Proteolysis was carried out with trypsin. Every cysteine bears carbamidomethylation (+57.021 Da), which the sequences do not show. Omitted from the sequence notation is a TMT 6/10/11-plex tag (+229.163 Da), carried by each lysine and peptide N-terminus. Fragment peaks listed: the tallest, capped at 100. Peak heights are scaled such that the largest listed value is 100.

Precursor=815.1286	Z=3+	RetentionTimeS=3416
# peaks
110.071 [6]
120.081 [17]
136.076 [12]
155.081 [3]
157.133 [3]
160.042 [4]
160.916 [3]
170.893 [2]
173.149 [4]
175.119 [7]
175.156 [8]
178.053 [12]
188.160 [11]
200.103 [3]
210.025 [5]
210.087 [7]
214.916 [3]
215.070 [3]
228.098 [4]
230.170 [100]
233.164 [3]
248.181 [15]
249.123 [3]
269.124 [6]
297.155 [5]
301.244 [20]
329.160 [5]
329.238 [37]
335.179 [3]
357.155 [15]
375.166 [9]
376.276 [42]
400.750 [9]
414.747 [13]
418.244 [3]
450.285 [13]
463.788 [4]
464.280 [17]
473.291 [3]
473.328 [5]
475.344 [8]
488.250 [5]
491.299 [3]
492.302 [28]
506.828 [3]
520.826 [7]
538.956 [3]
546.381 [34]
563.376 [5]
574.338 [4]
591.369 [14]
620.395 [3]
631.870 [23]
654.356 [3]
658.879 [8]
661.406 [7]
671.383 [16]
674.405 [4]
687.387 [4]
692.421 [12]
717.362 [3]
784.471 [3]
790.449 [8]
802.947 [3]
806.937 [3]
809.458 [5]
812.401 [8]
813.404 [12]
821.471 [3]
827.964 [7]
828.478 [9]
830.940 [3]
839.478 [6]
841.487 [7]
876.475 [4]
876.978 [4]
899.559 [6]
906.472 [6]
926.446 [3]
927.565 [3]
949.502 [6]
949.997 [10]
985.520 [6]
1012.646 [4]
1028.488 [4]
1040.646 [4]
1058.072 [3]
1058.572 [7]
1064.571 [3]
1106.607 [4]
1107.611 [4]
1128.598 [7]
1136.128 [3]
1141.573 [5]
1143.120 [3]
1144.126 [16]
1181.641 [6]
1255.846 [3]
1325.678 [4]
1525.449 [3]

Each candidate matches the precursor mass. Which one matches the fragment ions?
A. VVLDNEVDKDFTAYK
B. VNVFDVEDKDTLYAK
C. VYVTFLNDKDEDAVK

Pick C, VYVTFLNDKDEDAVK.

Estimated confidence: 99%
Ions assigned:
230.170: whole tag
376.276: y1+
329.238: b1+
546.381: y3+
492.302: b2+
631.870: y7++
301.244: a1+
120.081: imm(F)
591.369: b3+
692.421: b4+
136.076: imm(Y)
949.997: b12++ iso1
475.344: y2+
790.449: y5+
661.406: y4+
1058.572: y14++ iso1
839.478: b5+
949.502: b12++
1181.641: b8+
563.376: a3+
809.458: precursor-NH3+++
876.978: y11++ iso1
674.405: b4-H2O+
876.475: y11++
1058.072: y14++
802.947: y10++
717.362: int(DKDE)
821.471: b5-H2O+